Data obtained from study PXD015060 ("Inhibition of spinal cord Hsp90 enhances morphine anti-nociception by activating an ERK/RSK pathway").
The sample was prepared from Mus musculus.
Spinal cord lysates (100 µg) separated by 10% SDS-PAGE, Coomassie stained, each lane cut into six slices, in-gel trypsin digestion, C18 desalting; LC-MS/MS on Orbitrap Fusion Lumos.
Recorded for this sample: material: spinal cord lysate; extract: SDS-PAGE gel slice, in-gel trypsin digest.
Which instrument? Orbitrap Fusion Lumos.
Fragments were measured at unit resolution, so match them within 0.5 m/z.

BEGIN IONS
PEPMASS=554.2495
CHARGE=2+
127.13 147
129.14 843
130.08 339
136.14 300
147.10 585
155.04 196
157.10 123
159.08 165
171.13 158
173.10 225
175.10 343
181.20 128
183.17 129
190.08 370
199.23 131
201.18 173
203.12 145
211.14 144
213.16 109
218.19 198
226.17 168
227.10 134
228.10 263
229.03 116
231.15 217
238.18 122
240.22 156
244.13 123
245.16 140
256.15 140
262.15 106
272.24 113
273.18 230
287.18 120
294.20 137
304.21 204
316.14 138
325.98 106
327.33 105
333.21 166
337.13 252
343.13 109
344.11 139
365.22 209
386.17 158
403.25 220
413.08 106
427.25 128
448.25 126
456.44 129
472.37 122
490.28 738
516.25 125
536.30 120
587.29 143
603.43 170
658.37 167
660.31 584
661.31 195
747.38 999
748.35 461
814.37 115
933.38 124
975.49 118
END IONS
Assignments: y1 at 175.10, y2 at 262.15, y4 at 448.25, b1 at 171.13, b2 at 228.10, b3 at 365.22, b5 at 660.31, b6 at 747.38, b8 at 933.38, y2-NH3 at 245.16, b2-NH3 at 211.14, a3 at 337.13, b5 13C at 661.31, b6 13C at 748.35
Top hit: (+42.01)-QGHS(+79.97)KSVSR
ID confidence: fairly confident, 85%
Lower-ranked matches: ESEAQDSVSR (doubtful, 10%)
Modified residues: acetylation on the N-terminus and phosphorylation on S4
Formula: C41H71N16O18P
Share of listed intensity explained: 30%